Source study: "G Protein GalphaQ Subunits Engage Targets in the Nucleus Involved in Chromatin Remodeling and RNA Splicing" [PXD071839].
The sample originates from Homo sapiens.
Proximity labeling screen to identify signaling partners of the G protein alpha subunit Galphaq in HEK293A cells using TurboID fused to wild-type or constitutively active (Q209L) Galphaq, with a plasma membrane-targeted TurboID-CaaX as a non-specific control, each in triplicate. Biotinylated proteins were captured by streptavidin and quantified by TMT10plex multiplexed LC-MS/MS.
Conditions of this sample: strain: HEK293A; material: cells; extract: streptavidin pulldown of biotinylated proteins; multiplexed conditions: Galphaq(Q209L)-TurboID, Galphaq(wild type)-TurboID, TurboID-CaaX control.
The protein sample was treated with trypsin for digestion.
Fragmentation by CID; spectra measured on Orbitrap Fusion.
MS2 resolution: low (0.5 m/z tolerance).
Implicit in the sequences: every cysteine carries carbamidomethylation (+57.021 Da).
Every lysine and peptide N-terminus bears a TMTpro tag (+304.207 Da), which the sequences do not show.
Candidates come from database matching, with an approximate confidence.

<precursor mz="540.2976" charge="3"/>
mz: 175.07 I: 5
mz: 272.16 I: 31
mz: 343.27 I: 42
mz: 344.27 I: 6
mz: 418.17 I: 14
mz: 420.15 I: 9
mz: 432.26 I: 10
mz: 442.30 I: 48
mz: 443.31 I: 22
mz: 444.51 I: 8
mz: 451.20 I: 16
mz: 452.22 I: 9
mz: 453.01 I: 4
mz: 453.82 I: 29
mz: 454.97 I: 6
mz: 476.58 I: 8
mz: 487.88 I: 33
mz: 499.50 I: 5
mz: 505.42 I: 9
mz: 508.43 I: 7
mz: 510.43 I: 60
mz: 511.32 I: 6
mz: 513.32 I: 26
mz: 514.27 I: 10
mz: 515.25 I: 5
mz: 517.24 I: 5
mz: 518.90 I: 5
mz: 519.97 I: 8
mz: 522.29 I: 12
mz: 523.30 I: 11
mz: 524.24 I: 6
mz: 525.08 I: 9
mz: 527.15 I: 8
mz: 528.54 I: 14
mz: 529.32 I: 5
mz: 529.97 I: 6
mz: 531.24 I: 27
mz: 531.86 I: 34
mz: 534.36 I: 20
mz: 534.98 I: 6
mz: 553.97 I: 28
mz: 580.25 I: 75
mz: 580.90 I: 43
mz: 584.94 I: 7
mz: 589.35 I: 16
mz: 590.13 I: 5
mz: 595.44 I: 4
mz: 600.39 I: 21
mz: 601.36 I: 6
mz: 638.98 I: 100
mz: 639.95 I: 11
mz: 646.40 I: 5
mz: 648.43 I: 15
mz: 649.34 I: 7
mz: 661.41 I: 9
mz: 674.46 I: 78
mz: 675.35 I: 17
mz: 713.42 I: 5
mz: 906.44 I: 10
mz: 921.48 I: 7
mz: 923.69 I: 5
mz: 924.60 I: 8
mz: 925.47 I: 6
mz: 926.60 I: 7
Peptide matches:
  GGASEEALSAVAPR - 0.90
Calculated mass: 1617.8647 Da | Mass error: +3.9 ppm | Share of listed intensity explained: 56% | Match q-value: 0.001 | From protein: Synaptojanin-2 (SYNJ2, O15056) | Location: 1188-1201 | Precursor neutral mass: 1617.871 Da | Order not shown by the fragments: G1-A7
Assignments: y1 (175.07), y2 (272.16), y3 (343.27), y4 (442.30), y5 (513.32), y6 (600.39), y7 (713.42), b7 (906.44), b7^2+ (453.82), b8^2+ (510.43), b9^2+ (553.97), b10^2+ (589.35), b11^2+ (638.98), b12^2+ (674.46), b10-H2O^2+ (580.25), p-H2O^3+ (534.36), y5 13C (514.27), y6 13C (601.36)